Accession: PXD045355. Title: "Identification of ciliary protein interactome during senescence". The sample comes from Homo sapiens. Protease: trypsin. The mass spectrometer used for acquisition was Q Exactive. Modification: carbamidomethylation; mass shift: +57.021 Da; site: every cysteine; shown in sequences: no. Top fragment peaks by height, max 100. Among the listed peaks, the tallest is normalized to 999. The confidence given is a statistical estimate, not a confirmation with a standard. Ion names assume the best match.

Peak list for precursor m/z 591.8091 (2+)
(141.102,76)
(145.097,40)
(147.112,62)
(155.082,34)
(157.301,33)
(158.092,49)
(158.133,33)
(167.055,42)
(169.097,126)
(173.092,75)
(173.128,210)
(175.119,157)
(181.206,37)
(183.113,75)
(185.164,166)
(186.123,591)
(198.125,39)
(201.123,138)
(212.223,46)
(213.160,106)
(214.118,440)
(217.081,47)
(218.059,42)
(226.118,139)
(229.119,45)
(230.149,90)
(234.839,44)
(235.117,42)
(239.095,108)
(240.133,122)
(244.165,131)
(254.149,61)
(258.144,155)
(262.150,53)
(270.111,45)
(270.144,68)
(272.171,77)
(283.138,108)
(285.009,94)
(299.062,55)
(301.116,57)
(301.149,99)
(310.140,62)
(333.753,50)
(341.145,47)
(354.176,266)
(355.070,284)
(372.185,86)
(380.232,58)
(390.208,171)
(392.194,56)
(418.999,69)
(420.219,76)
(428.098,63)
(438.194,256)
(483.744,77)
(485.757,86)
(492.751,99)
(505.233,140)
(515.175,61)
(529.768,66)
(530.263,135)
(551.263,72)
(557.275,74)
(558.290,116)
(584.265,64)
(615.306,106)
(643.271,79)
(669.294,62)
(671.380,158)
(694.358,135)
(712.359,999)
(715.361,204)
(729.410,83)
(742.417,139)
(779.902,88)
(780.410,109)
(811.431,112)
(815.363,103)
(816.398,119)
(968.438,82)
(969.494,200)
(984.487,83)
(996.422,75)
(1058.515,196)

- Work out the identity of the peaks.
  147.112 is y1, 558.290 is y5, 615.306 is y6, 712.359 is y7, 811.431 is y8, 969.494 is y10, 214.118 is b2, 301.149 is b3, 372.185 is b4, 258.144 is y2-NH3, 283.138 is b3-H2O, 354.176 is b4-H2O, 186.123 is a2, 226.118 is int GPA, 254.149 is int VPG, 341.145 is int GPAD, 438.194 is int PGPAD

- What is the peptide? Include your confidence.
  NVSAVPGPADQK [99%]

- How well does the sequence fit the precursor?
  Computed m/z 591.8093, giving -0.3 ppm error.

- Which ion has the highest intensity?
  The ion y7 gives the peak at m/z 712.359; it corresponds to the last 7 residues (PGPADQK), charge 1+.